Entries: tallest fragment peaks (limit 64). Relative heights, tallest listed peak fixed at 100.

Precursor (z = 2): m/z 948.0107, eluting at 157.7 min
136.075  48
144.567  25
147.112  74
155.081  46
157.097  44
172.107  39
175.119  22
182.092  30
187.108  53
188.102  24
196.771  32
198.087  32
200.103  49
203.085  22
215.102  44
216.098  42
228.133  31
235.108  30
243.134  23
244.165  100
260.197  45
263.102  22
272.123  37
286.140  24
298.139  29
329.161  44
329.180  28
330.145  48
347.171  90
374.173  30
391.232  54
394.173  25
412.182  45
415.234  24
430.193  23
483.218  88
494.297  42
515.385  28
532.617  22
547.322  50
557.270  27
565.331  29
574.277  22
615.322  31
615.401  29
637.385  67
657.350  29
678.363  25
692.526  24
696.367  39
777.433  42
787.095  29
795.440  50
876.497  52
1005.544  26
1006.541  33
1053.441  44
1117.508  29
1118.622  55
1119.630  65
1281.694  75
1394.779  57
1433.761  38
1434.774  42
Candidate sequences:
  DVNTAIMELLVMAYALK (confidence 90%)
Modified residues: none
Elemental formula: C85H143N19O25S2
Monoisotopic mass: 1893.9944 Da
Error: +6.6 ppm
Cleavages seen: 10 of 16
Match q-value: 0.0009
Assignments:
136.075  48 "Y immonium"
144.567  25 "?"
147.112  74 "y1"
155.081  46 "?"
157.097  44 "?"
172.107  39 "?"
175.119  22 "?"
182.092  30 "?"
187.108  53 "a2"
188.102  24 "?"
196.771  32 "?"
198.087  32 "?"
200.103  49 "?"
203.085  22 "?"
215.102  44 "b2"
216.098  42 "?"
228.133  31 "?"
235.108  30 "?"
243.134  23 "?"
244.165  100 "?"
260.197  45 "y2"
263.102  22 "?"
272.123  37 "?"
286.140  24 "?"
298.139  29 "?"
329.161  44 "?"
329.180  28 "?"
330.145  48 "?"
347.171  90 "?"
374.173  30 "IME internal"
391.232  54 "?"
394.173  25 "?"
412.182  45 "b4-H2O"
415.234  24 "LVMA internal"
430.193  23 "b4"
483.218  88 "b5-H2O"
494.297  42 "y4"
515.385  28 "?"
532.617  22 "?"
547.322  50 "?"
557.270  27 "?"
565.331  29 "y5"
574.277  22 "?"
615.322  31 "?"
615.401  29 "?"
637.385  67 "?"
657.350  29 "?"
678.363  25 "?"
692.526  24 "?"
696.367  39 "y6"
777.433  42 "?"
787.095  29 "?"
795.440  50 "y7"
876.497  52 "?"
1005.544  26 "?"
1006.541  33 "?"
1053.441  44 "?"
1117.508  29 "?"
1118.622  55 "?"
1119.630  65 "?"
1281.694  75 "y11"
1394.779  57 "y12"
1433.761  38 "?"
1434.774  42 "?"

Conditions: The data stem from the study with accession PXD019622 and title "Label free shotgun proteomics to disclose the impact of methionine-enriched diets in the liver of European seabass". Sample organism: Dicentrarchus labrax. Sample details: material: liver; time: 85 days of feeding. Proteins were subjected to digestion with trypsin. The instrument used was Q Exactive.